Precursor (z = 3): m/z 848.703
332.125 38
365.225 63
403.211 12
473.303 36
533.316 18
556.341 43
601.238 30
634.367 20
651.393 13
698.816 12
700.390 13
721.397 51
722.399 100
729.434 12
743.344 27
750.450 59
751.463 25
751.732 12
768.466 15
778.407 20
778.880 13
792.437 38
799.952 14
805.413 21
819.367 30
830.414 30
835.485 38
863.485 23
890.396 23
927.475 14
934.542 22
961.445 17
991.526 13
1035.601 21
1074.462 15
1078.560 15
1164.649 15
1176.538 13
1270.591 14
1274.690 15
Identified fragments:
365.225,y3+
721.397,y7-H3PO4+
792.437,y8-H3PO4+
332.125,b3-H3PO4+
819.367,y7+
743.344,b15-H3PO4++
634.367,y6-H3PO4+
533.316,y5-H3PO4+
961.445,y9+
1074.462,b10-H3PO4+
1274.690,y14-H3PO4+
1078.560,y12-H3PO4+
927.475,y20-H3PO4++
1270.591,b12-H3PO4+
991.526,y11-H3PO4+
1176.538,y12+
Ranked matches:
1. S(ph)FDYGNLSHAPVSGAAASTVS(ph)PSR(+6) (0.80)
2. SFDYGNLS(ph)HAPVSGAAASTVS(ph)PSR(+6) (0.05)
The doubt is over which residue is modified.
Protein match: Transcription factor HIVEP2 (HIVEP2, P31629); Position in protein: 1050-1073

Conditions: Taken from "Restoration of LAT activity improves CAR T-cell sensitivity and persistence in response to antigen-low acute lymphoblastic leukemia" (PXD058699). The sample was taken from Homo sapiens. Sample details: strain: Jurkat (CD22BBz CAR clone) co-incubated with NALM6; material: cells; time: 15 min co-incubation; extract: phosphopeptides (TiO2 and Fe-NTA enrichment); fraction: high pH fraction 11. Protein digestion was performed with trypsin. Acquired on Q Exactive HF-X with HCD.